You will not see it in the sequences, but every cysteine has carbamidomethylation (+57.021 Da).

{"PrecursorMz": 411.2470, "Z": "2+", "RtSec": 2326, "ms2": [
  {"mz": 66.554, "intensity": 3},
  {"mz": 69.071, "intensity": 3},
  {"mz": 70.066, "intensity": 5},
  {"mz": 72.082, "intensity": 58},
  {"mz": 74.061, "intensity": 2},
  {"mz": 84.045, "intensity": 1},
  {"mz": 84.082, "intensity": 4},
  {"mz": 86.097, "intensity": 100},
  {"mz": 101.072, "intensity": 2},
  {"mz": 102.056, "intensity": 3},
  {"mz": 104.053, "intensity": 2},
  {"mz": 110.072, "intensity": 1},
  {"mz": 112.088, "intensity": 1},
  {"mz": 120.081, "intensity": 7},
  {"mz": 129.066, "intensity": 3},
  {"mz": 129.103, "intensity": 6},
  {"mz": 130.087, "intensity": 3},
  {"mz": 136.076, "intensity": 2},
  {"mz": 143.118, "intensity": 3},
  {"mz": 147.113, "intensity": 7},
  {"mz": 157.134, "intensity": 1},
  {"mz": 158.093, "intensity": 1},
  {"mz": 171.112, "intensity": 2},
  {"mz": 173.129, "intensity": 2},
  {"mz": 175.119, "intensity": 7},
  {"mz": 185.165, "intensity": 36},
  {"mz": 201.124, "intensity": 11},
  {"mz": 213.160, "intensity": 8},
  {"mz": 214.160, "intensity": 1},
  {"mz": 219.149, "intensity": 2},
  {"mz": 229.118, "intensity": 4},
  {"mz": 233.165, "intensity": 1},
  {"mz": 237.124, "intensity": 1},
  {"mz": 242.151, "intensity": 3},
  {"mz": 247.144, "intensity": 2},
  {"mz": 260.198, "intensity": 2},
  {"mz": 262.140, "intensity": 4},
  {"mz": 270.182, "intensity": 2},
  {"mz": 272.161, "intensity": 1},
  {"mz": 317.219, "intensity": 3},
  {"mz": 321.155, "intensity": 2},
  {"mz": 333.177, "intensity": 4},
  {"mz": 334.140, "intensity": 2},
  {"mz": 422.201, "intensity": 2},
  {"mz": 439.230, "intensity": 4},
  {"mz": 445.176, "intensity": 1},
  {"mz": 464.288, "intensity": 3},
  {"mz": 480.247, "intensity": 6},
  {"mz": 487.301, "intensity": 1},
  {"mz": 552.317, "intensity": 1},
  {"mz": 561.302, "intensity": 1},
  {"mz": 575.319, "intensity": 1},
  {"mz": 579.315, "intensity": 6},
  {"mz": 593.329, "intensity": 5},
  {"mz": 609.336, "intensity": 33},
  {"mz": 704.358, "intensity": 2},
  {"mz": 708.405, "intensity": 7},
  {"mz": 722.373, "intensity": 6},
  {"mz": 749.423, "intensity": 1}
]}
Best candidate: IVGITYR
Estimated confidence: very strong
Mods: none
Molecular formula: C38H64N10O10
Calculated monoisotopic mass: 820.4807 Da
Error: -1.5 ppm
Share of listed intensity explained: 68%
Backbone bonds with an ion: 5 of 6
Source protein: GTP pyrophosphokinase rsh (Pden_1400, A1B1V7)
Neutral mass: 820.479 Da
Fragment ions: 72.082 [imm V], 74.061 [imm T], 86.097 [imm L/I], 112.088 [imm R-NH3], 136.076 [imm Y], 143.118 [int GI-CO], 158.093 [y1-NH3], 171.112 [int GI], 175.119 [y1], 185.165 [a2], 213.160 [b2], 270.182 [b3], 272.161 [int GIT], 321.155 [y2-NH3], 422.201 [y3-NH3], 439.230 [y3], 552.317 [y4], 609.336 [y5], 708.405 [y6]
Probable co-eluting peptide: VEEFGLK, 2+, precursor 411.22. Ions: 147.113 [y1], 229.118 [b2], 260.198 [y2], 317.219 [y3], 464.288 [y4], 593.329 [y5], 722.373 [y6]

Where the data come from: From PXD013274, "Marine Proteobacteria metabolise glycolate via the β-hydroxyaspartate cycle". This one is from Paracoccus denitrificans PD1222. Sample conditions: strain: PD1222; material: cells; time: mid-exponential phase; extract: SDS lysate, tryptic peptides (SP3). Proteins were cut into peptides with trypsin. Data were collected on Q Exactive.